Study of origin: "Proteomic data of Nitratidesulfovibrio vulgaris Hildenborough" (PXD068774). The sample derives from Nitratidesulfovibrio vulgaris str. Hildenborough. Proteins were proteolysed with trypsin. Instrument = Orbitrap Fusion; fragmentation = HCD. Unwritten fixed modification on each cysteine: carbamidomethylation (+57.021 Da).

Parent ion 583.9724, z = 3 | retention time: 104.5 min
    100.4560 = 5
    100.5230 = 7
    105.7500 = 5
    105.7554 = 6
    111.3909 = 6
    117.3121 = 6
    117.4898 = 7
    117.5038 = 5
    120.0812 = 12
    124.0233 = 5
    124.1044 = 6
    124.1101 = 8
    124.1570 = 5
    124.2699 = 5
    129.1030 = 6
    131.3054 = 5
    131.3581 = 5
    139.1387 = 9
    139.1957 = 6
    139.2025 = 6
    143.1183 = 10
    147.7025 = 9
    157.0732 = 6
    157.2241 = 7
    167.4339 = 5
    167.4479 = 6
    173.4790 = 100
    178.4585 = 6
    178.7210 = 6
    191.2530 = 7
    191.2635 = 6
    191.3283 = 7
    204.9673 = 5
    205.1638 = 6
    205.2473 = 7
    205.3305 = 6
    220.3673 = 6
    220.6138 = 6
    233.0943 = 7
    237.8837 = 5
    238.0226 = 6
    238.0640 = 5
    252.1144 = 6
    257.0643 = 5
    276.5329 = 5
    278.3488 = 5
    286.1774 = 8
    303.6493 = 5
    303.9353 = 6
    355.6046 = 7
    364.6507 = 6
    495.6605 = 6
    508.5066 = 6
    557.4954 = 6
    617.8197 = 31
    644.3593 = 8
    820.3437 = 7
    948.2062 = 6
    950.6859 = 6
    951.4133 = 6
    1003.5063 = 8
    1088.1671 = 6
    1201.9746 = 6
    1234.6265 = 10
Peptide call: MTLAVPQDKLEAFMR
P(correct): 60%
Alternative assignments: something unlisted, probability 40%
Neutral mass: 1748.895 Da
Matched peaks: 1234.6265 -> y10+, 617.8197 -> y10++, 233.0943 -> b2+, 120.0812 -> imm F